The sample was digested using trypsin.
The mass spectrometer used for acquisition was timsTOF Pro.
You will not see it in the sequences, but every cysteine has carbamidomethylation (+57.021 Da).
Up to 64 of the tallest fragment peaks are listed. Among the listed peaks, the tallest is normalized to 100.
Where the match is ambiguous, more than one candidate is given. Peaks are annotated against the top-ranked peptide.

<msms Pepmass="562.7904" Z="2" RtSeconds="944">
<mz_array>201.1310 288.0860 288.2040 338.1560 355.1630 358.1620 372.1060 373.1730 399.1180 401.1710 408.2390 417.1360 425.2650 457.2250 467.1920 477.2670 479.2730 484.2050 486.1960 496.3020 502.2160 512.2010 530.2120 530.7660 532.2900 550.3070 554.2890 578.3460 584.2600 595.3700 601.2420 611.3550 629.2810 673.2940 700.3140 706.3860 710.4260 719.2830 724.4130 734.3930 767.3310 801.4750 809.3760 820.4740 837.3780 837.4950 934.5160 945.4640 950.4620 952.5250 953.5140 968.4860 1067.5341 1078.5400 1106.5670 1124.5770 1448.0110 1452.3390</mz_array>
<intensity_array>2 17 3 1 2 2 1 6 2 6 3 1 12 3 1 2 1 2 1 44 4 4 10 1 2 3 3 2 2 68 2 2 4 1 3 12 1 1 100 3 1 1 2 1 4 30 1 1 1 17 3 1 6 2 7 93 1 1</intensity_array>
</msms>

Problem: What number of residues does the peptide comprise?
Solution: A total of 10 residues.

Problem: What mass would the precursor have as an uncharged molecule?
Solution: 1123.566 Da; that is (m/z − 1.00728) times 2.

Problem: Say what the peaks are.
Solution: y2 (288.2040), y3 (425.2650), y4 (496.3020), y5 (595.3700), y6 (724.4130), y7 (837.4950), y8 (952.5250), b3 (288.0860), b4 (401.1710), b5 (530.2120), b6 (629.2810), b7 (700.3140), b8 (837.3780), b9 (950.4620), y3-NH3 (408.2390), y4-NH3 (479.2730), y5-NH3 (578.3460), y7-NH3 (820.4740), y8-H2O (934.5160), b5-H2O (512.2010), a4 (373.1730), a5 (502.2160), p (1124.5770), internal DLE (358.1620)

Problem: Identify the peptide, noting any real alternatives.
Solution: GDDLEVAHLR 0.99

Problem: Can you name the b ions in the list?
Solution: b3, b4, b5, b6, b7, b8 and b9.

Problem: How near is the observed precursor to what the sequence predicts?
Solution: Calculated m/z 562.7884 implies an error of +3.6 ppm.

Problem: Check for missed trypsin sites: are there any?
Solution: No, none.

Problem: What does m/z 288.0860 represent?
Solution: m/z 288.0860 = b3; the first 3 residues (GDD), charge 1+.